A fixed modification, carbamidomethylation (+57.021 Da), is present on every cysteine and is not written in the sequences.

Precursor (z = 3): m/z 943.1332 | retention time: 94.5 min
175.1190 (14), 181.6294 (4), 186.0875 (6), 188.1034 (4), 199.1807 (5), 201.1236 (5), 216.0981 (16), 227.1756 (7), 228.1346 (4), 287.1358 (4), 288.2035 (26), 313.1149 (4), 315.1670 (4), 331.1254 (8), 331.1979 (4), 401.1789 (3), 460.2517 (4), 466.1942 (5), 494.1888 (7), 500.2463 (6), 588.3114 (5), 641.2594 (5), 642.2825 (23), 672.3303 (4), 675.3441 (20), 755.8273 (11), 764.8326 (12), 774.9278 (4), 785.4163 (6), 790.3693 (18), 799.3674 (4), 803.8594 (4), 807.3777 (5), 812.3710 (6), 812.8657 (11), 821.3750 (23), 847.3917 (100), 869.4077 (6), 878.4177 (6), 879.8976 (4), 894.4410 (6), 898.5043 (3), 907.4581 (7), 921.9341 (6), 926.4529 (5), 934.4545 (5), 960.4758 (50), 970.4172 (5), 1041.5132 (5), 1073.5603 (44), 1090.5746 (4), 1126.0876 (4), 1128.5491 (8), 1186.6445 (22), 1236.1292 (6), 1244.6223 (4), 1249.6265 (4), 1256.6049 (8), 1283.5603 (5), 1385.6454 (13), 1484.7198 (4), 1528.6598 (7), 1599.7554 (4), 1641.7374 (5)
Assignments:
  175.12 y1
  186.09 int. QG
  188.10 a2
  199.18 int. II-28
  216.10 b2
  227.18 int. II
  228.13 int. NI
  288.20 y2
  313.11 b3-18
  315.17 int. SNI
  331.13 b3
  460.25 y4
  466.19 a4
  494.19 b4
  588.31 y5
  641.26 b5
  675.34 y6
  755.83 b13-18^2
  764.83 b13^2
  790.37 y7
  812.37 b14-18^2
  812.87 b14-17^2
  821.38 b14^2
  847.39 y8
  869.41 b15-17^2
  934.45 b16^2
  960.48 y9
  970.42 b8
  1073.56 y10
  1186.64 y11
  1528.66 b13
  1641.74 b14
Peptide call: NTDYFSELKDNSNIILLGDSQGDLR [99%]
Mods: none
Chemical formula: C121H191N33O45
Theoretical neutral mass: 2826.3672 Da
Bonds covered: 16 of 24
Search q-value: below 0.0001
Observed mass: 2826.378 Da

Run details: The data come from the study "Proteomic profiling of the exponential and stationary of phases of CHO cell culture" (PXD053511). Sample source (organism): Cricetulus griseus. Experimental condition: strain: CHO-K1GS (non-antibody producing); material: cell pellet; medium: CD FortiCHO with 4 mM L-glutamine; treatment: cycloheximide before harvest; dose: 100 µg/ml for 5 min; time: 96 h (exponential phase). The proteins were cleaved with trypsin. Instrument: Orbitrap Eclipse (fragmentation by HCD).